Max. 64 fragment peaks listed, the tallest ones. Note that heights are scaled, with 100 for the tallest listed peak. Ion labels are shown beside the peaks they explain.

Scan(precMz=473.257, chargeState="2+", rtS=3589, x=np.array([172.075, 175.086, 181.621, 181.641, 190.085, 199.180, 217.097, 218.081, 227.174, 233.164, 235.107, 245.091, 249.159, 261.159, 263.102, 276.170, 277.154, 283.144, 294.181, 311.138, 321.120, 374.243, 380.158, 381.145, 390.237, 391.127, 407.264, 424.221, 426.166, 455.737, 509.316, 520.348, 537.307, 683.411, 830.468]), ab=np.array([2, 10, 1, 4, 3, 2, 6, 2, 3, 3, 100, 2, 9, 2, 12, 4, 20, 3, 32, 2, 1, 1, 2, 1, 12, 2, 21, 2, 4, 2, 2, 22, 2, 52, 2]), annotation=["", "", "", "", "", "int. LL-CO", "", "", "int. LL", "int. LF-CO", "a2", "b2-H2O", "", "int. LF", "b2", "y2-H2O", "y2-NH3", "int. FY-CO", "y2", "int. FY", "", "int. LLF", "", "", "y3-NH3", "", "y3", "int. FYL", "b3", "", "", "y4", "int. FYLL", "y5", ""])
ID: DFYLLFK
Est. probability: 99%
PTMs: none | Formula: C49H68N8O11 | Monoisotopic mass: 944.5008 Da | Share of listed intensity explained: 86% | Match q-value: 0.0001 | Protein's organism: Saccharomyces cerevisiae | Residues whose order the peaks leave open: D1-F2, F6-K7

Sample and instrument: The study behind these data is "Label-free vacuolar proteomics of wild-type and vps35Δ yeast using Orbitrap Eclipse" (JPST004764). Sample: Saccharomyces cerevisiae. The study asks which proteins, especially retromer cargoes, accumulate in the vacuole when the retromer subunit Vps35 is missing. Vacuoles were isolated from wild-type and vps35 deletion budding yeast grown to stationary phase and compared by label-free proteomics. Vacuole isolation from stationary-phase cells; digestion with the Preomics iST kit; label-free DDA on an Orbitrap Eclipse with FAIMS (-45/-65 V); Proteome Discoverer search against UniProt yeast, 1% FDR. Enzymatic digestion was performed using trypsin. Instrument: Orbitrap Eclipse; fragmentation: HCD.